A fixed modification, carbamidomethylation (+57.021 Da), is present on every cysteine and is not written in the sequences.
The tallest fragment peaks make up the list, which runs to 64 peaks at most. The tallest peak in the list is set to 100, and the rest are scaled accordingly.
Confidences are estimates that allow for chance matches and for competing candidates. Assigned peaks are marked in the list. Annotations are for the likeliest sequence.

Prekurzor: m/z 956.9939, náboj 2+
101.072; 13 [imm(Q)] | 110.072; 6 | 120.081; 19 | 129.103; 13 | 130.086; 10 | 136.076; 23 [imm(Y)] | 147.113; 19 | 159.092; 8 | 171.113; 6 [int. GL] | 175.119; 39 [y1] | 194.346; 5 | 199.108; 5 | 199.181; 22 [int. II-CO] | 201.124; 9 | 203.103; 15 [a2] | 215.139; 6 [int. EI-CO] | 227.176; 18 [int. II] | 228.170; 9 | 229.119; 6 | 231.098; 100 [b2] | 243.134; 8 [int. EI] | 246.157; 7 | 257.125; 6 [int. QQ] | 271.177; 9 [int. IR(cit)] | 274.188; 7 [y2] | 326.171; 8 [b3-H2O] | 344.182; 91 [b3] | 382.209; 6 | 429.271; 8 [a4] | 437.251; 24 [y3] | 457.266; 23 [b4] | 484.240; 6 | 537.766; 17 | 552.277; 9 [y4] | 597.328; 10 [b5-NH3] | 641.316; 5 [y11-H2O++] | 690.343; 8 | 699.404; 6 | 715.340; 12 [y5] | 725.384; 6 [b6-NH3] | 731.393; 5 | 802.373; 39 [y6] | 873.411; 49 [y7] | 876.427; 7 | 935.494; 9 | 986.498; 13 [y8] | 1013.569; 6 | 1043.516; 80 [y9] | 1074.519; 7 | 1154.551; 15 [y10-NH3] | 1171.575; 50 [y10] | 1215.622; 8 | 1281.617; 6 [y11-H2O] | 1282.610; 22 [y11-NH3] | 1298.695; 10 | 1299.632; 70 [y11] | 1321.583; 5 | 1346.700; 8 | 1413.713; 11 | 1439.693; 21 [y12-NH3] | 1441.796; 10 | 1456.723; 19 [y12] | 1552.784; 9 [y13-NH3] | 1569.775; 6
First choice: TEIIR(cit)QQGLASYDYVR (0.99)
Mods: citrullination on R5 | Elemental formula: C84H133N23O28 | Share of listed intensity explained: 77% | From protein: Plectin (PLEC, Q15149) | Residues: 3766-3781 | Protein's organism: Homo sapiens | Neutral mass: 1911.973 Da

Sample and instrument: Organism(s): Homo sapiens. Experimental condition: material: saliva; clinical group: healthy; fraction: 4. Digestion was done with trypsin. Precursor fragmentation: HCD.